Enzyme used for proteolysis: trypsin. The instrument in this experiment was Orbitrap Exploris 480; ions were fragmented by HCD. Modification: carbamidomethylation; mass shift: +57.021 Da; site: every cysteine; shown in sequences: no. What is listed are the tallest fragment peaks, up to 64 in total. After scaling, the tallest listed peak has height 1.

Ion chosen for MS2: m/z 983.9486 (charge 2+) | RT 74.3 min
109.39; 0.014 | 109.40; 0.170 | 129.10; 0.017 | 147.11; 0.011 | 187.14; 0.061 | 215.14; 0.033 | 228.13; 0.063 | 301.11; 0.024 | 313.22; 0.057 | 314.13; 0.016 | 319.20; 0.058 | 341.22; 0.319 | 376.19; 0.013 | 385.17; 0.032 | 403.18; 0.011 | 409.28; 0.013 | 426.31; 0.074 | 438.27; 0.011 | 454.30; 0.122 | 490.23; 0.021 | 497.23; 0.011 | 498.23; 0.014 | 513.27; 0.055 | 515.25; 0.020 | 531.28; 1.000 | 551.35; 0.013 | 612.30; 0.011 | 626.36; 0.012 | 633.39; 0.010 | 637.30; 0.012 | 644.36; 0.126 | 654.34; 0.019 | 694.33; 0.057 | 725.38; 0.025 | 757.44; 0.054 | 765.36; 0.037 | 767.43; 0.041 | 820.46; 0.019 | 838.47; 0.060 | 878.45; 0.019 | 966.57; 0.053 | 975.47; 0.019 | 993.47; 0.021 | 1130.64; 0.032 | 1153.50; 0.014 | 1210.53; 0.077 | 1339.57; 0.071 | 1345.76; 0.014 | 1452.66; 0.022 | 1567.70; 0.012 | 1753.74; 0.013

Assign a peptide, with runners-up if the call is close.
{"TIANDIEGCDLAGFNSNR": "almost certain, 99%"}

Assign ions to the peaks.
y3 = 376.19; y4 = 490.23; y5 = 637.30; y6 = 694.33; y7 = 765.36; y8 = 878.45; y9 = 993.47; y10 = 1153.50; y11 = 1210.53; y12 = 1339.57; y13 = 1452.66; b2 = 215.14; b5 = 515.25; y9-H2O = 975.47; a2 = 187.14

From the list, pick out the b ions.
b2 and b5.

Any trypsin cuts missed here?
Zero missed sites.

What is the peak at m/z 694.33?
For m/z 694.33, the assignment is y6: the last 6 residues (GFNSNR), charge 1+.

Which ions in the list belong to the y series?
y3, y4, y5, y6, y7, y8, y9, y10, y11, y12 and y13.